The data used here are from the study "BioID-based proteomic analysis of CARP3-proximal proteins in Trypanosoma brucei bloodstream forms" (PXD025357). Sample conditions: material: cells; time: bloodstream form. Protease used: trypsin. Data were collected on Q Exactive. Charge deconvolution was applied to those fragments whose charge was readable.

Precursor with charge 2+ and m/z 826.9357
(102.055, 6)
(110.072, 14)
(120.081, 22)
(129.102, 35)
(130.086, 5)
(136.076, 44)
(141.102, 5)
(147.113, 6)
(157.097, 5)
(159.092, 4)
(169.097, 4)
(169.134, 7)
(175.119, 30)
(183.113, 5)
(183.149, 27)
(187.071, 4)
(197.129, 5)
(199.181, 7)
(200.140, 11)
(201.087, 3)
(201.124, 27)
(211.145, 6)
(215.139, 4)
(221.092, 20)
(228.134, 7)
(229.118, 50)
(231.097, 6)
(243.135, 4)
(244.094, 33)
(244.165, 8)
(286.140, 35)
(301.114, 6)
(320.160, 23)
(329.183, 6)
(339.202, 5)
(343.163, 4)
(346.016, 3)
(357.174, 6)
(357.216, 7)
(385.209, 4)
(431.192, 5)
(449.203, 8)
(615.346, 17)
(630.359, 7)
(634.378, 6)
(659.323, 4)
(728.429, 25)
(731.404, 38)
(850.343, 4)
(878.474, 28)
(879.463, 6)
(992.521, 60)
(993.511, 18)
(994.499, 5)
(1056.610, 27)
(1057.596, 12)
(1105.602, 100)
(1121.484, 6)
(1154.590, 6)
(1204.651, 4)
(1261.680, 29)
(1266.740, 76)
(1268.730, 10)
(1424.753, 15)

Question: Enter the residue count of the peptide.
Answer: Number of residues: 14.

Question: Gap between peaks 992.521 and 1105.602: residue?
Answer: Delta = 113.081; match: leucine or isoleucine (L/I) (residue mass 113.084).

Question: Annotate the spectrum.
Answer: y9+ (1105.60) | y8+ (992.52) | b2+ (229.12) | Imm-Y (136.08) | y6+ (731.40) | int. GV-CO (129.10) | int. EN (244.09) | y1+ (175.12) | y11+ (1261.68) | y7+ (878.47) | a2+ (201.12) | int. YGV (320.16) | Imm-F (120.08) | int. YG (221.09) | y12+ (1424.75) | int. LN-CO (200.14) | b4+ (449.20) | int. LN (228.13) | y5+ (630.36) | Imm-E (102.06) | int. TE (231.10) | int. GV (157.10) | b4-H2O+ (431.19) | int. ENV (343.16)

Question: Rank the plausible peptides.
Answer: VEYGVLNFTENVLR
Assignment confidence: 99%
Other contenders: nothing close

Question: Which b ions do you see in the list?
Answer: b2 and b4.

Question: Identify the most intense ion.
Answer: m/z 1105.602: y9+, the last 9 residues (LNFTENVLR), charge 1+.

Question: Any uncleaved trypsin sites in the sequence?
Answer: Missed cleavages: none.